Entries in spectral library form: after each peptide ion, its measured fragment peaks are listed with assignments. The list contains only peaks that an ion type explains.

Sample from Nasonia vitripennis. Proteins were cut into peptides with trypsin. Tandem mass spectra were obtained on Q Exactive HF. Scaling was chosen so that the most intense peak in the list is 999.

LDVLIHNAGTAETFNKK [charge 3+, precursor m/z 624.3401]
129.102 <999> y1-18
130.086 <86> y1-17
147.112 <179> y1
185.165 <217> int(VL-28)
199.179 <137> int(LI-28)
201.123 <310> a2
213.159 <124> int(VL)
215.102 <74> int(DV)
227.175 <72> int(LI)
229.118 <435> b2
251.149 <142> int(IH)
252.109 <96> int(HN)
328.186 <379> b3
389.251 <75> y3
419.228 <76> y7(2+)
441.270 <100> b4
536.318 <98> y4
637.367 <214> y5
650.321 <125> y12-18(2+)
650.821 <157> y12-17(2+)
659.329 <540> y12(2+)
715.874 <273> y13(2+)
748.393 <118> y6-18
763.405 <87> y14-18(2+)
766.408 <202> y6
772.414 <212> y14(2+)
821.948 <275> y15(2+)
837.442 <184> y7
870.951 <98> y16-17(2+)
879.460 <306> y16(2+)
933.512 <92> b9
938.485 <83> y8
995.512 <181> y9
1066.554 <152> y10
1180.594 <212> y11
1317.648 <111> y12
Match confidence: 0.99